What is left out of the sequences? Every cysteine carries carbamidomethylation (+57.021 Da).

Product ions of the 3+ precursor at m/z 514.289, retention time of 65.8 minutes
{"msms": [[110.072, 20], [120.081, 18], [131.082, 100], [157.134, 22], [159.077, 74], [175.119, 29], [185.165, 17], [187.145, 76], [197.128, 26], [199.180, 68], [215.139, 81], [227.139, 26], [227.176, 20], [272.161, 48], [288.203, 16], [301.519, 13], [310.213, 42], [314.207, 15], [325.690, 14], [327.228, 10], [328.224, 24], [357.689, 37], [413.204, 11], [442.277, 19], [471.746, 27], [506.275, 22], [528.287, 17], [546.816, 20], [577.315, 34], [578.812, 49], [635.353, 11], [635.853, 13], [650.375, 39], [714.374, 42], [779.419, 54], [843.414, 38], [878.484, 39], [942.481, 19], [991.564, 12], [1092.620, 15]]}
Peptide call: SALITLVEHALM[Oxidation]AR
ID confidence: 0.99
Other contenders: none
Modified residues: oxidation on M12
Formula: C67H117N19O20S
Calculated mass: 1539.8443 Da
Intensity explained: 90%
Cleavages seen: 10 of 13
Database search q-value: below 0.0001
Measured neutral mass: 1539.845 Da
Order taken from the database: S1-A2, L11-A13
Fragment assignments: 110.072 Imm-H, 131.082 a_2, 159.077 b_2, 175.119 y_1, 187.145 int(IT-28), 197.128 int(IT-18), 199.180 int(LI-28), 215.139 int(IT), 227.176 int(LI), 272.161 b_3, 310.213 int(LIT-18), 314.207 int(TLV), 325.690 y_6-64^2, 328.224 int(LIT), 357.689 y_6^2, 413.204 y_7-18^2, 442.277 y_4-64, 471.746 y_8^2, 506.275 y_4, 528.287 y_9^2, 546.816 y_10-64^2, 577.315 y_5, 578.812 y_10^2, 635.353 y_11^2, 635.853 y_11^2 M+1, 650.375 y_6-64, 714.374 y_6, 779.419 y_7-64, 843.414 y_7, 878.484 y_8-64, 942.481 y_8, 991.564 y_9-64, 1092.620 y_10-64

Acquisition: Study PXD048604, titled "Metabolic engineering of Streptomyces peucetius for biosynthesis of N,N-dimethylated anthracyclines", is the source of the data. Sample organism: Streptomyces peucetius subsp. caesius. Proteins were cut into peptides with trypsin. MS instrument: Q Exactive HF | fragmentation: HCD.